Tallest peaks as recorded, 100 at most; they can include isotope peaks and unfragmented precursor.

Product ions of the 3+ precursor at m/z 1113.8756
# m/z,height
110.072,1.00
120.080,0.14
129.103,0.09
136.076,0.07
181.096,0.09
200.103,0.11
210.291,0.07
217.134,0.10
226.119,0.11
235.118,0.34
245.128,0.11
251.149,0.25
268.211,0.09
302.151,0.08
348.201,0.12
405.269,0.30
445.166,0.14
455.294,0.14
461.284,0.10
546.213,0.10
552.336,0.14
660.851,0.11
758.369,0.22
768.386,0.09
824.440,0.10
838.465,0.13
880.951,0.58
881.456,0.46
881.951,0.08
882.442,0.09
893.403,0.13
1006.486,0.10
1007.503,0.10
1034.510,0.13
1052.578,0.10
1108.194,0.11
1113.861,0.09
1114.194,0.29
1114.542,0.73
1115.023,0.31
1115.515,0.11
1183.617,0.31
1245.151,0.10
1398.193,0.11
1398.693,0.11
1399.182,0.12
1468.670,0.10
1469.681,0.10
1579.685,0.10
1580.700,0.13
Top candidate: DSNQTPHLLLTEDDPQSQHMTLSQAFHLK[Label:13C(6)15N(2)], strong, 90%
PTMs: a heavy SILAC label on K29
Chemical formula: C137[13C]6H223N39[15N]2O49S
Calculated mass: 3338.6081 Da
Precursor error: -0.9 ppm
Intensity explained: 58%
Bonds covered: 13 of 28
Taxon: Homo sapiens
Order not fixed by the main ion series: D1-Q4, P6-L8, L10-D14, P15-Q16, S17-Q18, T21-L22, S23-A25, L28-K29
Explained peaks: y2 +LK[Label:13C(6)15N(2)] = 268.211 | y3 +H = 405.269 | y4 +F = 552.336 | y7 +SQA = 838.465 | y9 +TL = 1052.578 | y10 +M = 1183.617 | y11(2+) +H = 660.851 | y13(2+) +SQ = 768.386 | y15(2+) +PQ = 880.951 | b4 = 445.166 | b5 +T = 546.213 | b8 +PHL = 893.403 | b9 +L = 1006.486 | parent-17(3+) = 1108.194 | int(QA) = 200.103 | int(PQ) = 226.119 | int(PH) = 235.118 | int(HL) = 251.149 | int(PHL) = 348.201 | int(PHLL) = 461.284 | imm H = 110.072 | imm F = 120.080 | y15(2+) M+1 = 881.456 | y15(2+) M+2 = 881.951

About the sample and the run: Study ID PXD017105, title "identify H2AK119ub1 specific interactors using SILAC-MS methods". The sample was obtained from Homo sapiens. The proteins were cleaved with trypsin. The spectra come from Q Exactive, and fragmentation was by HCD.